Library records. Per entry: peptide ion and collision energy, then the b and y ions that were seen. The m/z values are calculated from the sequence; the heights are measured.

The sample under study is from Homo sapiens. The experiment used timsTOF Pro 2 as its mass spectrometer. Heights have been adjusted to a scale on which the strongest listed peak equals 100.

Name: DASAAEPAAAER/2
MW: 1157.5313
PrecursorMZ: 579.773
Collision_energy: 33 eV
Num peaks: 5
345.140 59 b(4)
614.326 63 y(6)
743.368 54 y(7)
814.405 100 y(8)
885.442 58 y(9)

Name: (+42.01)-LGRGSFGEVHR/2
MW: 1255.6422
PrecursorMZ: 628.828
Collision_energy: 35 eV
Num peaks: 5
312.178 100 y(2)
717.368 56 b(7)
831.411 63 y(7)
888.432 82 y(8)
1101.555 73 y(10)

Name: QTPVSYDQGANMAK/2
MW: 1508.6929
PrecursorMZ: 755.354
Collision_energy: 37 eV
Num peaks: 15
230.114 100 b(2)
327.166 78 b(3)
349.190 34 y(3)
463.233 83 y(4)
534.270 85 y(5)
591.292 58 y(6)
719.350 9 y(7)
834.377 71 y(8)
919.416 61 b(8)
997.441 69 y(9)
1084.473 9 y(10)
1161.517 23 b(11)
1183.541 46 y(11)
1280.594 26 y(12)
1363.595 24 b(13)

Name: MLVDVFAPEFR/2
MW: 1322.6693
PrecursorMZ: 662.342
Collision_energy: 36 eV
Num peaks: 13
245.132 46 b(2)
322.187 45 y(2)
344.200 22 b(3)
451.230 33 y(3)
459.227 30 b(4)
548.283 47 y(4)
558.296 17 b(5)
619.320 73 y(5)
766.388 82 y(6)
865.457 27 y(7)
980.484 100 y(8)
1079.552 18 y(9)
1192.636 22 y(10)

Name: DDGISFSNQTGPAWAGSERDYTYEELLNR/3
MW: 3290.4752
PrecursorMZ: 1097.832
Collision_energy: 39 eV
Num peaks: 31
288.083 12 b(3)
289.162 91 y(2)
401.167 65 b(4)
402.246 51 y(3)
488.199 49 b(5)
515.330 55 y(4)
635.267 41 b(6)
644.373 27 y(5)
722.299 21 b(7)
736.362 100 y(11)²⁺
836.342 88 b(8)
872.910 57 y(14)²⁺
908.429 88 y(15)²⁺
936.479 53 y(7)
964.401 20 b(9)
1001.469 88 y(16)²⁺
1036.987 66 y(17)²⁺
1037.526 23 y(8)
1046.454 44 b(20)²⁺
1065.448 38 b(10)
1085.514 77 y(18)²⁺
1114.024 21 y(19)²⁺
1122.470 9 b(11)
1164.548 64 y(20)²⁺
1178.509 73 b(22)²⁺
1228.578 42 y(21)²⁺
1285.599 45 y(22)²⁺
1329.115 85 y(23)²⁺
1389.083 22 b(25)²⁺
1446.165 63 y(25)²⁺
1547.676 9 b(15)

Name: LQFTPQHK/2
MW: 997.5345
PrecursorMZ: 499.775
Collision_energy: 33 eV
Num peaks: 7
284.172 100 y(2)
412.230 79 y(3)
509.283 62 y(4)
610.331 50 y(5)
757.399 49 y(6)
852.436 25 b(7)
885.458 52 y(7)

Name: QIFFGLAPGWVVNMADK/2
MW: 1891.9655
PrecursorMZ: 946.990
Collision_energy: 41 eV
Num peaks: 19
242.150 98 b(2)
262.140 62 y(2)
389.218 100 b(3)
464.217 25 y(4)
536.287 12 b(4)
578.260 73 y(5)
593.308 49 b(5)
677.329 39 y(6)
706.392 28 b(6)
776.397 27 y(7)
777.429 76 b(7)
874.482 29 b(8)
1019.498 7 y(9)
1116.551 93 y(10)
1117.583 5 b(10)
1187.588 45 y(11)
1357.693 26 y(13)
1631.840 45 b(15)
1651.830 27 y(15)

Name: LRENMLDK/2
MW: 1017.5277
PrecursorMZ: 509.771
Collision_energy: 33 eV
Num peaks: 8
262.140 67 y(2)
399.235 53 b(3)
506.264 67 y(4)
513.278 100 b(4)
644.318 96 b(5)
749.350 91 y(6)
757.403 87 b(6)
872.429 75 b(7)

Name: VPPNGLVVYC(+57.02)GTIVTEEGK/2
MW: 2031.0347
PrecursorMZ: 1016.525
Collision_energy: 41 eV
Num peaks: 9
408.224 100 b(4)
462.219 52 y(4)
578.330 89 b(6)
776.466 80 b(8)
1093.519 55 y(10)
1156.582 34 b(11)
1256.583 36 y(11)
1355.651 41 y(12)
1454.720 26 y(13)

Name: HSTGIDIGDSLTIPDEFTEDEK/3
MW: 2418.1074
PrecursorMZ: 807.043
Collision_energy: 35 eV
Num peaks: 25
276.155 7 y(2)
383.167 27 b(4)
492.225 45 b(10)²⁺
496.251 32 b(5)
548.767 38 b(11)²⁺
555.235 100 y(9)²⁺
599.291 64 b(12)²⁺
611.278 47 b(6)
611.777 36 y(10)²⁺
621.273 42 y(5)
718.843 26 y(12)²⁺
724.362 60 b(7)
768.341 21 y(6)
781.384 40 b(8)
848.383 22 y(15)²⁺
896.411 84 b(9)
897.384 36 y(7)
983.443 34 b(10)
1012.411 25 y(8)
1096.527 22 b(11)
1109.463 91 y(9)
1197.575 21 b(12)
1222.547 31 y(10)
1310.659 27 b(13)
1323.595 39 y(11)